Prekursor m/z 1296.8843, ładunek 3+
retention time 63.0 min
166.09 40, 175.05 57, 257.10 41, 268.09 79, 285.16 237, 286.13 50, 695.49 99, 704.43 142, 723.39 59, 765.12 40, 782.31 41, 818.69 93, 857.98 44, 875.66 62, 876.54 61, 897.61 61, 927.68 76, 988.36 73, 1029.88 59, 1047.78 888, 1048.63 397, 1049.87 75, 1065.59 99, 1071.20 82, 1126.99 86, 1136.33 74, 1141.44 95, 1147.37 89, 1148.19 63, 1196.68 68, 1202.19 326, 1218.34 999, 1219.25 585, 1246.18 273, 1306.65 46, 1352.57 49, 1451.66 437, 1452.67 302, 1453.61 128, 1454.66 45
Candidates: {"FHPEPYGLEDDQRSMGYDDLDYGMMSDYGTARR as its M+1 isotope": "60%"}
Peak annotations:
175.05 y1
166.09 y2^2
723.39 y6
704.43 y12^2
818.69 y14^2
1202.19 y31^3
285.16 b2
1126.99 b19^2
695.49 y12-H2O^2
257.10 a2

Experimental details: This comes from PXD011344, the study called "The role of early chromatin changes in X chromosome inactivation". The sample material stems from Mus musculus. Sample details: strain: TX1072 female embryonic stem cell line or derived clone; material: embryonic stem cell nuclear extract; extract: anti-FLAG immunoprecipitation, on-bead digest. The digesting enzyme was trypsin. For these measurements the instrument was Orbitrap Fusion and fragmentation was done by HCD. Fragments were measured at unit resolution, so match them within 0.5 m/z.